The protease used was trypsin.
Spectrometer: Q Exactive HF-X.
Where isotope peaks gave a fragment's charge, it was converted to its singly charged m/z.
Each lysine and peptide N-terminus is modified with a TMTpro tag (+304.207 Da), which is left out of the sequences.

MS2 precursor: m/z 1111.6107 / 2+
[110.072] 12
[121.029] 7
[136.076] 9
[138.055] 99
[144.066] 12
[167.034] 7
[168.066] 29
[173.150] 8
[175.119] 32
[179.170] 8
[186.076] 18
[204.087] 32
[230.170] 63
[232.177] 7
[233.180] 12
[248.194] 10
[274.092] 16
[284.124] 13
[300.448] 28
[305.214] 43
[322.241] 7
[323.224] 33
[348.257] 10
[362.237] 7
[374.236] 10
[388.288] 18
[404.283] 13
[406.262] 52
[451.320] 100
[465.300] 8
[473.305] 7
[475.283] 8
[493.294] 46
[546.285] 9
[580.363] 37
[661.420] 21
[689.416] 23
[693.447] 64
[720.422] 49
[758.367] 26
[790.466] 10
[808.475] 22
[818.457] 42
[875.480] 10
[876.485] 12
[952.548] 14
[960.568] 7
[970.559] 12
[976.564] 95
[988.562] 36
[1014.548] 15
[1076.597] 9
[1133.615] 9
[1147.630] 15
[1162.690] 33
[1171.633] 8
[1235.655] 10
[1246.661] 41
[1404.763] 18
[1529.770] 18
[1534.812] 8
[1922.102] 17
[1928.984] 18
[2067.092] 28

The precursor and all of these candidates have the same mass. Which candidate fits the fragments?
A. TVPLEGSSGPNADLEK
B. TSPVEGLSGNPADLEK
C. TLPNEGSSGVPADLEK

Answer: B (TSPVEGLSGNPADLEK).

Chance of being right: 99%
Annotated peaks: 451.32 [y1] | 976.56 [y6] | 693.45 [y3] | 406.26 [b1] | 493.29 [b2] | 305.21 [cleaved tag] | 818.46 [b5] | 1246.66 [b10] | 580.36 [y2] | 988.56 [b7] | 689.42 [b4] | 808.48 [y4] | 661.42 [a4] | 1529.77 [b13] | 1404.76 [y11] | 1147.63 [y8] | 284.12 [int. PAD] | 970.56 [b7-H2O] | 790.47 [y4-H2O] | 875.48 [b6] | 475.28 [b2-H2O] | 465.30 [a2] | 960.57 [a7]